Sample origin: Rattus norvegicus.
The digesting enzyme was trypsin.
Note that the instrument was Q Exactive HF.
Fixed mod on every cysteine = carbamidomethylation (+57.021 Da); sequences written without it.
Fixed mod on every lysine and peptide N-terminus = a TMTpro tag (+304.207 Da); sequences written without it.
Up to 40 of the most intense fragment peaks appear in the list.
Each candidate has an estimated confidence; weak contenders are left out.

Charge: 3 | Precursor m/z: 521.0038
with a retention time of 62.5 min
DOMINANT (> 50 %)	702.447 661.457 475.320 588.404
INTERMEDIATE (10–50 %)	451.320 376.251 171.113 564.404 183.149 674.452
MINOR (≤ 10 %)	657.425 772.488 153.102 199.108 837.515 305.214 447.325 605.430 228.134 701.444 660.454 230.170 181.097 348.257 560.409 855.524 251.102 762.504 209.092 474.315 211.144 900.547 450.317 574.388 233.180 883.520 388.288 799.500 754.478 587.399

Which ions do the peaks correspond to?
451.320: y1 +K; 564.404: y2 +I; 661.457: y3 +P; 762.504: y4 +T; 376.251: b1 +A; 475.320: b2 +V; 588.404: b3 +L; 702.447: b4 +N; 799.500: b5 +P; 900.547: b6 +T; 883.520: b6-NH3; 348.257: a1; 447.325: a2; 560.409: a3; 674.452: a4; 171.113: PT-CO internal; 181.097: PT-H2O internal; 183.149: PI-CO internal; 199.108: PT internal; 211.144: PI internal; 228.134: LN internal; 305.214: intact tag

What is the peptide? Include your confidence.
AVLNPTPIK
Chance of being right: 0.99